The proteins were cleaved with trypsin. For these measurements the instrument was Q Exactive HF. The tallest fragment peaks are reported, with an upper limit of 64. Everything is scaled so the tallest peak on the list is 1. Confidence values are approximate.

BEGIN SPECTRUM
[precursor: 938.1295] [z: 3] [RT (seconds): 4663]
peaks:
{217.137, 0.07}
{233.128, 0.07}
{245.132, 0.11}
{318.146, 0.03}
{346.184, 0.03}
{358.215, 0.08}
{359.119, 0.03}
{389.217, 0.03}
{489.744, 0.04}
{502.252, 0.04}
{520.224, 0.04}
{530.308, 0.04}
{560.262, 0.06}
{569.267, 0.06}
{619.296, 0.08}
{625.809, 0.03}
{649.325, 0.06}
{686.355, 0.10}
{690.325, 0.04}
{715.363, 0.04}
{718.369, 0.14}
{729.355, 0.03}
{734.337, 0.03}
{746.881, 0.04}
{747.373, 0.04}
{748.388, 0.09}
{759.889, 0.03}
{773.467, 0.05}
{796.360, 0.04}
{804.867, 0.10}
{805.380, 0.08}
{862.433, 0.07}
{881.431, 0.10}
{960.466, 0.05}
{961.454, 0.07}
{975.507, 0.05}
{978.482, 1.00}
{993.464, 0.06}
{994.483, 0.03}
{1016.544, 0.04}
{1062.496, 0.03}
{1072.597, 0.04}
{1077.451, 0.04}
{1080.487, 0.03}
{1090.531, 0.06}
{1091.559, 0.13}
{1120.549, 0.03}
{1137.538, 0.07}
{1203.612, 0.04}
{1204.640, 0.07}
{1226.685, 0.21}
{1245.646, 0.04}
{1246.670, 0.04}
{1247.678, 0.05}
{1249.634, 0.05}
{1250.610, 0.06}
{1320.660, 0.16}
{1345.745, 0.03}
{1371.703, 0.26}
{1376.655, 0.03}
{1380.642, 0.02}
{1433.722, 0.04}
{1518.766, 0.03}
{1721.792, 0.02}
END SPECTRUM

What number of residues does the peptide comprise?
27 residues in total.

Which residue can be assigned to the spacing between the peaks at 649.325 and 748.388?
For a gap of 99.063, the match is valine (V), with residue mass 99.068.

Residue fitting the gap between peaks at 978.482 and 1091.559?
Gap of 113.077 observed, consistent with residue mass 113.084 for leucine or isoleucine (L/I).

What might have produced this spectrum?
VGHHAFVGGMSGLENDLIPYGMALGNR, 0.99

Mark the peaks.
978.48 = y9; 718.37 = y7; 1091.56 = y10; 804.87 = b16++; 881.43 = y8; 748.39 = b7; 961.45 = y9-NH3; 1137.54 = b12; 862.43 = b9; 1204.64 = y11; 560.26 = b12-H2O++; 1250.61 = b13; 649.33 = b6; 993.46 = b10; 569.27 = b12++; 530.31 = y5; 489.74 = y9++; 796.36 = b16-NH3++; 502.25 = b5; 520.22 = internal PYGMA; 1433.72 = y13; 690.33 = b14++; 346.18 = y3; 625.81 = b13++; 359.12 = internal END; 1062.50 = b11-H2O; 318.15 = internal PYG; 1721.79 = b17

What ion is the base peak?
Assignment for m/z 978.482: y9, i.e. the last 9 residues (PYGMALGNR), charge 1+.

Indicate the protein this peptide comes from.
Acyl-[acyl-carrier-protein]--UDP-N-acetylglucosamine O-acyltransferase (lpxA, A0A1I7NFX6, Hyphomicrobium facile), residues 163 to 189.